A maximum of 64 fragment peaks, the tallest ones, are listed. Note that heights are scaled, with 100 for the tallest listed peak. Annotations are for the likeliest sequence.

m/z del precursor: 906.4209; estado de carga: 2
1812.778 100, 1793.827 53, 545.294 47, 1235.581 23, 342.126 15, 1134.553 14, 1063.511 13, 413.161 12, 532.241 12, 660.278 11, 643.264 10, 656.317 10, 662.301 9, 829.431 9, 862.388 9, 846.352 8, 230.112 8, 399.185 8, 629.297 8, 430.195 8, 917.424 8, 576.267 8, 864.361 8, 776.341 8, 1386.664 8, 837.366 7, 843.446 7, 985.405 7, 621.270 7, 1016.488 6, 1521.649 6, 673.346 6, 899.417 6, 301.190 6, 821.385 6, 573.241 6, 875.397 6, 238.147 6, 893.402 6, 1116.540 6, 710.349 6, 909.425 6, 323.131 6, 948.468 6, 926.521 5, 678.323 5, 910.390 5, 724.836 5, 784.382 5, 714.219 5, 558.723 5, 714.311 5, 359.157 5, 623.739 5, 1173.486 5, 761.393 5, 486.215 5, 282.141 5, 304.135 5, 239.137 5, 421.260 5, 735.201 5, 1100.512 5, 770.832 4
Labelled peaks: 230.112 b2, 342.126 b3-NH3, 359.157 b3, 399.185 PTEA internal, 413.161 b4-NH3, 430.195 b4, 545.294 y5, 656.317 y6-NH3, 673.346 y6, 678.323 b6, 784.382 y7-NH3, 846.352 b8-H2O, 864.361 b8, 948.468 y8, 1063.511 y9, 1116.540 y10-H2O, 1134.553 y10, 1235.581 y11
Peptide: QTEAFTADFQQPTEAK (0.99)
Monoisotopic mass: 1810.8374 Da | Precursor error: -5.6 ppm | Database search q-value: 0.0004 | Source protein: Serine protease inhibitor A3K (Serpina3k, P07759) | Residues: 161-176 | Measured neutral mass: 1810.827 Da | Peptide ends: one end was not made by the enzyme

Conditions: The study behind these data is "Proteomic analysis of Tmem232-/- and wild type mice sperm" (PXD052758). Derived from Mus musculus. Sample conditions: material: sperm from caudal epididymis; time: 8 weeks old; multiplexed genotypes: Tmem232 knockout and wild type. The enzyme used for digestion was trypsin. Recorded on timsTOF Pro. These are deconvoluted peaks, so an ion of higher charge, the precursor included, can appear at its 1+ m/z.